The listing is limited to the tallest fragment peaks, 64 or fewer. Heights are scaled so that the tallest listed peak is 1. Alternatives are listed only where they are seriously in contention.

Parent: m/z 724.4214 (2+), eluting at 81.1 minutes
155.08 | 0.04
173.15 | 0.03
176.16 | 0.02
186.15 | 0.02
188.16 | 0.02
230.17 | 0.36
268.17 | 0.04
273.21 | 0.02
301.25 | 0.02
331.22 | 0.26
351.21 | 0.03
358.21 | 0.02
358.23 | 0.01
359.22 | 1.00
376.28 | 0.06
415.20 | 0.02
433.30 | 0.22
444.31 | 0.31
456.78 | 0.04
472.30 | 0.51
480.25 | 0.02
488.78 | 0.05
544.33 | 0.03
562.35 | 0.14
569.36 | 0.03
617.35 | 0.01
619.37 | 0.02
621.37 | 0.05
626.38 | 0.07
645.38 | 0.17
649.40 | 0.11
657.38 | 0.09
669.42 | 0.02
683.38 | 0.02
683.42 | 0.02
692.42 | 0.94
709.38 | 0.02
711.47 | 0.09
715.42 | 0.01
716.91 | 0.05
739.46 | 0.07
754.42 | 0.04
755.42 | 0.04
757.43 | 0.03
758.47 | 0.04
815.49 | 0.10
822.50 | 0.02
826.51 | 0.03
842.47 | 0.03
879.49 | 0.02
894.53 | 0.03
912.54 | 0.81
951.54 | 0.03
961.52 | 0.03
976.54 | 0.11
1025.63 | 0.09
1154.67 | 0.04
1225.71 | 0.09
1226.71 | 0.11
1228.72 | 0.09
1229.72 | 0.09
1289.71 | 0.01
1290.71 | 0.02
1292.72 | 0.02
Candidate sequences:
1. (+229.16)-EIPGLM(+15.99)EGK(+229.16), 99%
Modifications: a TMT 6/10/11-plex tag on the N-terminus, oxidation on M6 and a TMT 6/10/11-plex tag on K9
Elemental formula: C58[13C]8H112N12[15N]2O19S
Theoretical neutral mass: 1446.8158 Da
Protein: Putative K(+)-stimulated pyrophosphate-energized sodium pump (hppA, B8FXV7)
Residues: 535-543
Protein's organism: Desulfitobacterium hafniense
Order not fixed by the main ion series: none
Ion assignments: 376.28 (y1), 433.30 (y2), 562.35 (y3), 709.38 (y4), 879.49 (y6), 976.54 (y7), 488.78 (y7++), 359.22 (b1), 472.30 (b2), 569.36 (b3), 626.38 (b4), 739.46 (b5), 544.33 (y3-H2O), 645.38 (y4-CH4SO), 758.47 (y5-CH4SO), 815.49 (y6-CH4SO), 912.54 (y7-CH4SO), 456.78 (y7-CH4SO++), 1025.63 (y8-CH4SO), 822.50 (b6-CH4SO), 951.54 (b7-CH4SO), 331.22 (a1), 444.31 (a2), 711.47 (a5), 692.42 (parent-CH4SO++), 715.42 (parent-H2O++), 155.08 (internal PG), 268.17 (internal IPG), 415.20 (internal PGLM(+15.99)), 230.17 (whole tag)

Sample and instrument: Source species: Desulfitobacterium hafniense DCB-2. Sample conditions: strain: DCB-2; material: cells; extract: OFF-Gel peptide fraction; fraction: 02. Protein cleavage by trypsin. Instrument: Orbitrap Fusion Lumos; fragmentation: HCD.